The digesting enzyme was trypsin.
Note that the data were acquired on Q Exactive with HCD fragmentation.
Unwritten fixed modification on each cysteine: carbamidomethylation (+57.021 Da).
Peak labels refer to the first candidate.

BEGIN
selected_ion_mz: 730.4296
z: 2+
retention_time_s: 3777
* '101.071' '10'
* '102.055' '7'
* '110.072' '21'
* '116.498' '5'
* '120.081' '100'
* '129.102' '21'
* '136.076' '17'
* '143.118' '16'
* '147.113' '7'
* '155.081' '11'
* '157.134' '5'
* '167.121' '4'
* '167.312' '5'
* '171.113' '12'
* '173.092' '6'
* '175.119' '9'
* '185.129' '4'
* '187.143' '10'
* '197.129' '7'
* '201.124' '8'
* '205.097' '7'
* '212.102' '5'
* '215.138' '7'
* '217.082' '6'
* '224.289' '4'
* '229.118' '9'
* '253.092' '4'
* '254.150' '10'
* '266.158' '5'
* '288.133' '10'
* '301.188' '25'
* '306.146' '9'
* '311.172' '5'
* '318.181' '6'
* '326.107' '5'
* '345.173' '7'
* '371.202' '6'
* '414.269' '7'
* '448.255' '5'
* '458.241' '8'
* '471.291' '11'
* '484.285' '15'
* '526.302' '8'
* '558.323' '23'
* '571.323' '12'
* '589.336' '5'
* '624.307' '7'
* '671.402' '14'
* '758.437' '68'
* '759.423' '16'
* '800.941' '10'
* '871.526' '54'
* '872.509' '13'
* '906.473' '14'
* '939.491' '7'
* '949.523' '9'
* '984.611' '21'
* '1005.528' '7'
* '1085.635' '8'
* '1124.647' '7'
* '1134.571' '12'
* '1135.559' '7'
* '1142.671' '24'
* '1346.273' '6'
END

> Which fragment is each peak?
* 147.113 = y1
* 301.188 = y3
* 414.269 = y4
* 471.291 = y5
* 558.323 = y6
* 671.402 = y7
* 758.437 = y8
* 871.526 = y9
* 984.611 = y10
* 1085.635 = y11
* 1142.671 = y12
* 171.113 = b2
* 318.181 = b3
* 589.336 = b6
* 129.102 = y1-H2O
* 1124.647 = y12-H2O
* 458.241 = b5-H2O
* 571.323 = b6-H2O
* 143.118 = a2
* 155.081 = GP internal
* 187.143 = TL-CO internal
* 197.129 = TL-H2O internal
* 201.124 = IS internal
* 205.097 = FG internal
* 215.138 = TL internal
* 288.133 = FGT-H2O internal
* 306.146 = FGT internal
* 120.081 = Imm-F

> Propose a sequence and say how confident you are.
{"GLFGTLISISGIGPK": "99%"}

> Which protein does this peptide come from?
Holliday junction branch migration complex subunit RuvA (ruvA, E6MDZ8, Pseudoramibacter alactolyticus), residues 97 to 111.

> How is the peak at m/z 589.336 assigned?
m/z 589.336: b6, the first 6 residues (GLFGTL), charge 1+.